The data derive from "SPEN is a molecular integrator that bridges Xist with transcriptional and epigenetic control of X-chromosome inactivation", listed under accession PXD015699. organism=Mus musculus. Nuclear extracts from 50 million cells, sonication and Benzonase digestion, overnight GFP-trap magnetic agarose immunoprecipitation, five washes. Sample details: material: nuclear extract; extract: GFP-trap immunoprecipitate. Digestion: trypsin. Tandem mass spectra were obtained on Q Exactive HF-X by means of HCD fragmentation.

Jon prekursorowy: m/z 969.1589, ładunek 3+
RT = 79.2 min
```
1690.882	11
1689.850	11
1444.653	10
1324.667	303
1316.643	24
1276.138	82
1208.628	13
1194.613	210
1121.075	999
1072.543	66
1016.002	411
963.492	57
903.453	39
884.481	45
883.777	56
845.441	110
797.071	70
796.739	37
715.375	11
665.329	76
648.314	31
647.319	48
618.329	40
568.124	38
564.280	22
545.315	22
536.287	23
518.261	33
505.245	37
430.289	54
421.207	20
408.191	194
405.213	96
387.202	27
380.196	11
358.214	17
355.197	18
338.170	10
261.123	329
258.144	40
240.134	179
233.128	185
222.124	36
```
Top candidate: EKPYFPIPEDCTFIQNVPLEDRVR
How sure: 90%
Share of listed intensity explained: 85%
Backbone bonds with an ion: 10 of 23
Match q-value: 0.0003
Organism: Mus musculus
Measured neutral mass: 2904.455 Da
Labelled peaks: y(19)^2 = 1121.08 | y(17)^2 = 1016.00 | PY internal = 261.12 | y(22)^2 = 1324.67 | y(20)^2 = 1194.61 | PYF internal = 408.19 | PY-28 internal = 233.13 | b(2)-18 = 240.13 | y(14)^2 = 845.44 | y(21)^2 = 1276.14 | b(5) = 665.33 | y(18)^2 = 1072.54 | y(3) = 430.29 | b(5)-18 = 647.32 | PYFPI internal = 618.33 | b(2) = 258.14 | PYFP internal = 505.25 | b(4) = 518.26 | b(22)^2 = 1316.64 | KPYF internal = 536.29 | y(4) = 545.32 | b(3) = 355.20 | FPI internal = 358.21 | y(10)-17 = 1208.63 | b(3)-17 = 338.17